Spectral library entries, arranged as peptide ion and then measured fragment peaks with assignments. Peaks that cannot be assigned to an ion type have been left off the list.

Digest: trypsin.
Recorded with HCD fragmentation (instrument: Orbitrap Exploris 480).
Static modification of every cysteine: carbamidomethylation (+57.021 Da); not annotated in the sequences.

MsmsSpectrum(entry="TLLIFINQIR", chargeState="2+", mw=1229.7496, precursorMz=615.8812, mass=[101.071, 120.081, 175.119, 187.144, 199.181, 215.139, 227.175, 233.165, 261.160, 288.204, 310.212, 328.223, 374.243, 395.731, 416.261, 441.308, 513.279, 530.305, 643.389, 773.430, 790.457, 903.541, 1016.625], h=[3, 8, 9, 65, 16, 73, 8, 5, 3, 3, 2, 37, 3, 2, 3, 4, 3, 17, 28, 3, 100, 58, 41], annotation=["immonium Q", "immonium F", "y(1)", "a(2)", "int LL-CO", "b(2)", "int LL", "int IF-CO", "int IF", "y(2)", "b(3)-H2O", "b(3)", "int LIF", "y(6) 2+", "y(3)", "b(4)", "y(4)-NH3", "y(4)", "y(5)", "y(6)-NH3", "y(6)", "y(7)", "y(8)"])
Estimated probability: 99%

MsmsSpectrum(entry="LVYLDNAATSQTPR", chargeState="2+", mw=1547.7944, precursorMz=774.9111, mass=[136.076, 175.119, 185.165, 213.160, 249.160, 272.172, 277.156, 373.220, 376.224, 392.181, 501.279, 588.311, 689.358, 760.395, 789.413, 831.432, 945.474, 961.493, 1042.491, 1043.479, 1060.502, 1173.584, 1319.627, 1336.650], h=[64, 18, 55, 69, 32, 22, 10, 12, 48, 13, 10, 30, 51, 70, 8, 35, 47, 47, 5, 8, 100, 53, 7, 43], annotation=["immonium Y", "y(1)", "a(2)", "b(2)", "int YL-CO", "y(2)", "int YL", "y(3)", "b(3)", "int YLD", "y(4)", "y(5)", "y(6)", "y(7)", "b(7)", "y(8)", "y(9)", "b(9)", "y(10)-H2O", "y(10)-NH3", "y(10)", "y(11)", "y(12)-NH3", "y(12)"])
Estimated probability: 90%